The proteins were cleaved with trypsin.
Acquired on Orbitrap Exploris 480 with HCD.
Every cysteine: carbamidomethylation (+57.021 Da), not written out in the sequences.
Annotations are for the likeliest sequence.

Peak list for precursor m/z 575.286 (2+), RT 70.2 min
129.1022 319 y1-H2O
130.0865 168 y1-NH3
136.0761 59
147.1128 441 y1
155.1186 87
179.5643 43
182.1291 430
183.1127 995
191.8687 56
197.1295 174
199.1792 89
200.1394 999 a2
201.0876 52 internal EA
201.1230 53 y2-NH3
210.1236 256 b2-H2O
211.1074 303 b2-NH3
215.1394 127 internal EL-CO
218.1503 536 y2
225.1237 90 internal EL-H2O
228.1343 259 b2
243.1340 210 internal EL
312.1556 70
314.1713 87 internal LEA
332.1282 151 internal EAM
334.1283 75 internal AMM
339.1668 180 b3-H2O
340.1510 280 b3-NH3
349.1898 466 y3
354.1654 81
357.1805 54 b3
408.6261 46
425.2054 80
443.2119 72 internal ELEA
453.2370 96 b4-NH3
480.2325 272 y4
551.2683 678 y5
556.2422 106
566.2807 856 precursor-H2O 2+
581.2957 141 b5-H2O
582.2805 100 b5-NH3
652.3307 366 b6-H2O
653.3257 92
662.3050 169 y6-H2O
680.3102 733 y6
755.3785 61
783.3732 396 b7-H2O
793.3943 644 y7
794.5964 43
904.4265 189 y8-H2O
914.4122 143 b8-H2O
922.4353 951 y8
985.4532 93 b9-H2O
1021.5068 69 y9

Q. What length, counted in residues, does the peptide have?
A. A total of 10 residues.

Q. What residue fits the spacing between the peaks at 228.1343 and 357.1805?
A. gap=129.0462; residue=glutamate (E); residue mass=129.0426

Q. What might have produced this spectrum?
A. QVELEAMMAK (99%)

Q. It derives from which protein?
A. CAHS8 (RvY_03957-1, A0A1D1UQN2, Ramazzottius varieornatus), residues 161 to 170.

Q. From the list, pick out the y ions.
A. y1, y2, y3, y4, y5, y6, y7, y8 and y9.

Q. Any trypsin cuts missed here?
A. None.

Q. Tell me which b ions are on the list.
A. b2 and b3.